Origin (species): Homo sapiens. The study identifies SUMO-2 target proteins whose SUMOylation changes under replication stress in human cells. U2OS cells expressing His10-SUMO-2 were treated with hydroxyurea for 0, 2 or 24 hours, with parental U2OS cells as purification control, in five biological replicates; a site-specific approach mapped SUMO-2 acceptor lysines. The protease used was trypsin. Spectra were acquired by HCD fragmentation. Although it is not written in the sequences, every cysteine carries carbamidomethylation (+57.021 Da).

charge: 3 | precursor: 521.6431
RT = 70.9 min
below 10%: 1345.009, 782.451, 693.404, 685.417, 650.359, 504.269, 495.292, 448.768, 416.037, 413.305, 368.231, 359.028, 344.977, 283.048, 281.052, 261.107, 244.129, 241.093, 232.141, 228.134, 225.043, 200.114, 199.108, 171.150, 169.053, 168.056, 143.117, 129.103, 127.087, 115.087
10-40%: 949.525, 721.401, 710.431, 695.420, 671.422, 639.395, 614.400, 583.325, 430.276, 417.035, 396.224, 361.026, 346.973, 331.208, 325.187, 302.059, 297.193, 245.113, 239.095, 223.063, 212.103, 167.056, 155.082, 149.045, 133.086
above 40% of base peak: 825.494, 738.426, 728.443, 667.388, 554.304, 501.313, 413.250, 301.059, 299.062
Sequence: (+43.01)-RPSLGLAPGGLAVVGR (99%)
PTMs: carbamylation on the N-terminus
Calculated mass: 1561.9053 Da
Mass error: +1.4 ppm
Cleavages seen: 11 of 15
Residues the ladder does not order: P2-G5, G15-R16
Peak assignments: 825.494 -> y9, 413.250 -> y9++, 738.426 -> b7, 667.388 -> b6, 728.443 -> y8, 501.313 -> y5, 554.304 -> b5, 710.431 -> a7, 430.276 -> y4, 212.103 -> internal PGG, 671.422 -> y7, 331.208 -> y3, 639.395 -> a6, 949.525 -> b10, 325.187 -> internal PGGL, 396.224 -> internal PGGLA, 721.401 -> b7-NH3, 155.082 -> internal PG, 614.400 -> y6, 495.292 -> internal PGGLAV, 200.114 -> b1, 232.141 -> y2, 448.768 -> y10++, 650.359 -> b6-NH3, 228.134 -> internal GGL, 127.087 -> internal PG-CO